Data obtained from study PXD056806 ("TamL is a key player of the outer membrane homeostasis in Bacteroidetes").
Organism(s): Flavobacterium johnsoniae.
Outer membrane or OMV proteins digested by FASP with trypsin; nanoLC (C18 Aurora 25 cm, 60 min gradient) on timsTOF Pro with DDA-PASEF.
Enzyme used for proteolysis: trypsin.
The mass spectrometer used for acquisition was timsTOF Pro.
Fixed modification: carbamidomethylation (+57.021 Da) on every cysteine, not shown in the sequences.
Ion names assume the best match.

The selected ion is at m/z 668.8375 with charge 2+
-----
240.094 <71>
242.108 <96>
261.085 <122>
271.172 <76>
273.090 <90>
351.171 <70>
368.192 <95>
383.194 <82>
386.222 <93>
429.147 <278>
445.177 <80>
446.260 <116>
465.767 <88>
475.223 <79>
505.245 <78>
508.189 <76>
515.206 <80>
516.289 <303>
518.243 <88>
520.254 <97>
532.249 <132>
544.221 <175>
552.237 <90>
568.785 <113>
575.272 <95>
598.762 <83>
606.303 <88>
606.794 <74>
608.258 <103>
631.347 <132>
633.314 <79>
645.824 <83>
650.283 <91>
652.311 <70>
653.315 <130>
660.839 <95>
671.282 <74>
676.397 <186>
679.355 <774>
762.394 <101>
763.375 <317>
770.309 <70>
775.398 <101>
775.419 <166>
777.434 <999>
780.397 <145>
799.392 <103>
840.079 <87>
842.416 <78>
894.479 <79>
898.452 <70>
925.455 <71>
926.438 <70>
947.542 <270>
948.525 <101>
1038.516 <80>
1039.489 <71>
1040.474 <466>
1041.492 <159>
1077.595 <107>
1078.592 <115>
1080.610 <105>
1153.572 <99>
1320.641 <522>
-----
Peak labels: 261.085 = b2 | 429.147 = b4-H2O | 465.767 = y9-NH3++ | 676.397 = y6 | 777.434 = y7 | 947.542 = y9
Proposed peptides:
1. EMEGITSSEIIK - 90%
Chemical formula: C56H97N13O22S
Share of listed intensity explained: 21%
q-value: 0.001
Precursor neutral mass: 1335.660 Da
Residues the ladder does not order: E1-M2, G4-I5, S7-K12